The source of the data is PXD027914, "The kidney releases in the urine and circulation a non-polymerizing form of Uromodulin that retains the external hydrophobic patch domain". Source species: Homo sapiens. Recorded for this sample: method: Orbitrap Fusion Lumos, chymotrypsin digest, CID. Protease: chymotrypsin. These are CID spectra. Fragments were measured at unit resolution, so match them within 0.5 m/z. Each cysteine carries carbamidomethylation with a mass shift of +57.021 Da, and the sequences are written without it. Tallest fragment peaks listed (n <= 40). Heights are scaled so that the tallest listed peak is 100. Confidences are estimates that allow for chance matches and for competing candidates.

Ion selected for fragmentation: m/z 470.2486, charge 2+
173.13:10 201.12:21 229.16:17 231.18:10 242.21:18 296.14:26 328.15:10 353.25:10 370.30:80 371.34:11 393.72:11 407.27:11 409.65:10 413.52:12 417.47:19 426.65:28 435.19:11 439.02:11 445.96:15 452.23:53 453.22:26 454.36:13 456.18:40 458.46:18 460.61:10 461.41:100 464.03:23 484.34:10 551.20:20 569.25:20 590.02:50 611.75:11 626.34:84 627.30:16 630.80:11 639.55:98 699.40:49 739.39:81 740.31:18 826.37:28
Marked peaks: 328.15 [y3], 456.18 [y4], 569.25 [y5], 626.34 [y6], 739.39 [y7], 370.30 [y7^2], 826.37 [y8], 201.12 [b2], 484.34 [b5], 296.14 [b3-H2O], 353.25 [b4-H2O], 173.13 [a2], 461.41 [p-H2O^2], 627.30 [y6 iso1], 740.31 [y7 iso1]
Assignment: ISLGLQDGH (0.99)
Elemental formula: C40H66N12O14; Calculated mass: 938.4821 Da; Mass error: +0.5 ppm; Share of listed intensity explained: 49%; Cleavages seen: 6 of 8; Protein: Basement membrane-specific heparan sulfate proteoglycan core protein (HSPG2, P98160); Residues: 4260-4268; Species: Homo sapiens; Termini: one end was not made by the enzyme; Residues the ladder does not order: D7-H9